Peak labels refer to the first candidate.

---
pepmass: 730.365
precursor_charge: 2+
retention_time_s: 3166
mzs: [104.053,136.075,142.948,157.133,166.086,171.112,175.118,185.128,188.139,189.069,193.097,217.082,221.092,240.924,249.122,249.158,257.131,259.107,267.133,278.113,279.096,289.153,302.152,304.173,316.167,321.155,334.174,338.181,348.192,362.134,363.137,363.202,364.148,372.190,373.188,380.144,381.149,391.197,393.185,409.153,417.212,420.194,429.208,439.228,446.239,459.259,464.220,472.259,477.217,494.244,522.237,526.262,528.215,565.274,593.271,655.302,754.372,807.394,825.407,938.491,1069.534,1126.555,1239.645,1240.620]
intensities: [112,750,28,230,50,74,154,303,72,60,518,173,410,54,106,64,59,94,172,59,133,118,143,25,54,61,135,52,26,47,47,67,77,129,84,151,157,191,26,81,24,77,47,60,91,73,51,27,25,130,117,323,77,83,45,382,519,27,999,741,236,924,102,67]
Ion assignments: 175.118 = y1, 338.181 = y2, 439.228 = y3, 526.262 = y4, 655.302 = y5, 754.372 = y6, 825.407 = y7, 938.491 = y8, 1069.534 = y9, 1126.555 = y10, 1239.645 = y11, 221.092 = b2, 334.174 = b3, 391.197 = b4, 522.237 = b5, 321.155 = y2-NH3, 807.394 = y7-H2O, 316.167 = b3-H2O, 373.188 = b4-H2O, 193.097 = a2, 363.202 = a4, 494.244 = a5, 157.133 = internal LA-CO, 171.112 = internal IG, 185.128 = internal LA, 189.069 = internal GM, 217.082 = internal ES, 302.152 = internal IGM, 104.053 = immonium M, 136.075 = immonium Y
Peptide candidates:
* GYIGMLAVESTYR: 0.99
Modifications: none
Formula: C65H102N16O20S
Calculated monoisotopic mass: 1458.7177 Da
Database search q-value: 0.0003
Source protein: N-alpha-acetyltransferase 30 (MAK3, Q03503)
Species: Saccharomyces cerevisiae
Measured neutral mass: 1458.715 Da
Residues whose order the peaks leave open: G1-Y2

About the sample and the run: This sample is of Saccharomyces cerevisiae origin. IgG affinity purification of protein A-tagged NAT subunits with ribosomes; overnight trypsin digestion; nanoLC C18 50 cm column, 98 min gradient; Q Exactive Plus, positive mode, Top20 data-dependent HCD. Sample conditions: strain: BY4741; material: cells; genotype: MAK3-protein A tagged; treatment: bait Mak3p (NatC); extract: IgG affinity purification of translating ribosomes (sel-TRAP). Digest: trypsin. Tandem mass spectra were obtained by HCD.